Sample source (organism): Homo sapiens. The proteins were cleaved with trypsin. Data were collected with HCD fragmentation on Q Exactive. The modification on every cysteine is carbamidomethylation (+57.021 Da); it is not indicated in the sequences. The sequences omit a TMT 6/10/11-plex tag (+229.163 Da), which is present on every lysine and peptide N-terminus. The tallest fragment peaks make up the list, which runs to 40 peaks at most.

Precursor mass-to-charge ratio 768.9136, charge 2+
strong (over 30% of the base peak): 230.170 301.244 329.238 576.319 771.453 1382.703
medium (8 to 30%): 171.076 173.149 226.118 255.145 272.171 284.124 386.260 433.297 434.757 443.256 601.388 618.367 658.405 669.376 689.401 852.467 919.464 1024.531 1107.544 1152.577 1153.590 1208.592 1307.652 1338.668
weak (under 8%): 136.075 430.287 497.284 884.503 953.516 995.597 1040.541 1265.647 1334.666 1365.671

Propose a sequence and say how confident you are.
VTSTAYTSPQPR
ID confidence: 0.99
Alternatives: n/a

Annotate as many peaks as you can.
230.170 intact tag, 329.238 b1, 301.244 a1, 255.145 y2-NH3, 1208.592 y11, 852.467 b6, 1107.544 y10, 689.401 b5, 618.367 b4, 919.464 y8, 272.171 y2, 497.284 y4, 1040.541 b8, 136.075 Y immonium, 953.516 b7, 430.287 b2

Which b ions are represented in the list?
b1, b2, b4, b5, b6, b7 and b8.

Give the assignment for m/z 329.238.
m/z 329.238 = b1; the first residue (V), charge 1+.

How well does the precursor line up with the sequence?
The m/z calculates to 768.9146, so the error is -1.3 ppm.

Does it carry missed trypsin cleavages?
No site was missed.